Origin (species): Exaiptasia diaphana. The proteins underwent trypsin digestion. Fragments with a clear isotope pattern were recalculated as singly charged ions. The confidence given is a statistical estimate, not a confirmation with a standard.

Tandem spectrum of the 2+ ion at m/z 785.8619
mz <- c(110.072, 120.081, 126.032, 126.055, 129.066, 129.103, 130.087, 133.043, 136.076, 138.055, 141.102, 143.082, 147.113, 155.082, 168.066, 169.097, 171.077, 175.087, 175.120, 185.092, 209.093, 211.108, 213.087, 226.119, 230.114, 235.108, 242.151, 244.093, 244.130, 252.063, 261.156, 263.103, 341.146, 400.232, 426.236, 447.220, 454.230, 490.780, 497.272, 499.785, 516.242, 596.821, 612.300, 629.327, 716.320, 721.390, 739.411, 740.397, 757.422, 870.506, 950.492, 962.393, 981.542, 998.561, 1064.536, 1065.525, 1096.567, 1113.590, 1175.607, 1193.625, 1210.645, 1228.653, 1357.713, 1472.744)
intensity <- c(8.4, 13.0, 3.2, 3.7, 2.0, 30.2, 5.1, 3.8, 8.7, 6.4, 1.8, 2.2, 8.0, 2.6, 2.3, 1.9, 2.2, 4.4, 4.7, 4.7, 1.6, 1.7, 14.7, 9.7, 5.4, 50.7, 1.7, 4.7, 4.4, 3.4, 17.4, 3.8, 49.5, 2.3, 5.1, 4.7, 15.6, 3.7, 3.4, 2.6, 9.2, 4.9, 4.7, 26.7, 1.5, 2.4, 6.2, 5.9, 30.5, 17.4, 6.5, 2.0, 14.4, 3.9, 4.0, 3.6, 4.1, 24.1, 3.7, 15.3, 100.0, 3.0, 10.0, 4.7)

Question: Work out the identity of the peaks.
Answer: 120.081 [immonium F], 129.103 [y1-H2O+], 130.087 [y1-NH3+], 147.113 [y1+], 185.092 [internal PD-CO], 213.087 [internal PD], 235.108 [a2+], 242.151 [internal QI], 244.093 [internal DQ], 244.130 [y2-NH3+], 261.156 [y2+], 263.103 [b2+], 341.146 [internal PDQ], 447.220 [y4+], 454.230 [internal PDQI], 499.785 [y9-H3PO4++], 516.242 [y5-H3PO4+], 629.327 [y6-H3PO4+], 716.320 [b6+], 757.422 [y7-H3PO4+], 870.506 [y8-H3PO4+], 998.561 [y9-H3PO4+], 1113.590 [y10-H3PO4+], 1210.645 [y11-H3PO4+], 1357.713 [y12-H3PO4+]

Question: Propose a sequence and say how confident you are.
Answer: DFPDQIKLS(ph)GENK
Assignment confidence: high, 99%